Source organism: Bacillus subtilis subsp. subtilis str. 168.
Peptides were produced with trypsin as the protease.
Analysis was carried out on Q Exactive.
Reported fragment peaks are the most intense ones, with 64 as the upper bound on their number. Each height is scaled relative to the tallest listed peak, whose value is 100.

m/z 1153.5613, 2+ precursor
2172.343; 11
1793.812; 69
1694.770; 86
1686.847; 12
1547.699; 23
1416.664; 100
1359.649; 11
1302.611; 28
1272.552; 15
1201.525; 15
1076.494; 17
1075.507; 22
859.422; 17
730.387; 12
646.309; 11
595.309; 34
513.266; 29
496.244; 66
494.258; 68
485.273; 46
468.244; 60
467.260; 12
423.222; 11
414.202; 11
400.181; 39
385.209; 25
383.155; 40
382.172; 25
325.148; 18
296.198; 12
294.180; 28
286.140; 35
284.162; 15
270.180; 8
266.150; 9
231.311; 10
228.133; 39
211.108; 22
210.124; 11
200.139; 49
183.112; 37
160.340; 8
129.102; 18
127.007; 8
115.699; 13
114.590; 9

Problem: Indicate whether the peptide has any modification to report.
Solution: No modifications to list.

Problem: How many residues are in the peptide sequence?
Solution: Peptide length = 21 residues.

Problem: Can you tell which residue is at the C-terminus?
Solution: That is lysine (K).

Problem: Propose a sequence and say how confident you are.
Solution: QVDGIVFMGGNITDEHVAEFK
Reliability: near certain, 99%
Not ruled out: none close

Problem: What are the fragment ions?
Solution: [(129.102, "y1-H2O"), (200.139, "a2"), (210.124, "b2-H2O"), (211.108, "b2-NH3"), (228.133, "b2"), (270.180, "int. GIV"), (286.140, "int. DGI"), (294.180, "y2"), (325.148, "b3-H2O"), (382.172, "b4-H2O"), (383.155, "b4-NH3"), (385.209, "int. VDGI"), (400.181, "b4"), (423.222, "y3"), (485.273, "a5"), (494.258, "y4"), (496.244, "b5-NH3"), (513.266, "b5"), (595.309, "b6-NH3"), (730.387, "y6"), (859.422, "y7"), (1075.507, "y9"), (1302.611, "y11"), (1359.649, "y12"), (1416.664, "y13"), (1547.699, "y14"), (1694.770, "y15")]

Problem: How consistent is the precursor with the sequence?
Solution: The error is +1.4 ppm, given a calculated m/z of 1153.5597.

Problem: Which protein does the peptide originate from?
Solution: Catabolite control protein A (ccpA, P25144), residues 117 to 137.

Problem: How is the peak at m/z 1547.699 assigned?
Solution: The ion observed at m/z 1547.699 is y14. It represents the last 14 residues (MGGNITDEHVAEFK), charge 1+.